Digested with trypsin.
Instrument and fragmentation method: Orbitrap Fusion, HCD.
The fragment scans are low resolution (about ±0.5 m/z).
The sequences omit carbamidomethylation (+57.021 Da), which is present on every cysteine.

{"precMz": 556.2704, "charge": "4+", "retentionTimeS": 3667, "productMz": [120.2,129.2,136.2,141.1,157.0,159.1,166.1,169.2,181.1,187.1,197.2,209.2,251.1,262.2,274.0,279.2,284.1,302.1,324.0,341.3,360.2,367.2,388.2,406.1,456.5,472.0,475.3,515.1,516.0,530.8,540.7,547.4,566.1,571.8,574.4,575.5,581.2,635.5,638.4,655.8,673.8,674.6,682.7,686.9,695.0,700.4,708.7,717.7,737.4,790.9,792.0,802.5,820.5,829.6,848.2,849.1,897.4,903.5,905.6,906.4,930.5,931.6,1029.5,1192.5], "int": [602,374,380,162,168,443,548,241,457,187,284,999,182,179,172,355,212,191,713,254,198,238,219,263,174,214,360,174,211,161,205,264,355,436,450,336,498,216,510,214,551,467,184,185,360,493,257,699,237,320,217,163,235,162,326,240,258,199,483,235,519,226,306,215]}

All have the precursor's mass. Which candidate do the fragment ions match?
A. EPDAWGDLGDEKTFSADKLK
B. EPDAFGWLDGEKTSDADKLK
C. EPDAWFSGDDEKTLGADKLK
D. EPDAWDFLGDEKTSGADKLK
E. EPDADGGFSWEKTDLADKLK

EPDADGGFSWEKTDLADKLK, listed as E.

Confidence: 99%
Peak assignments: 120.2: Imm-F | 159.1: Imm-W | 388.2: y3+ | 574.4: y5+ | 581.2: y10++ | 673.8: y11++ | 717.7: y12++ | 790.9: y13++ | 802.5: y7+ | 848.2: y15++ | 903.5: y8+ | 905.6: y16++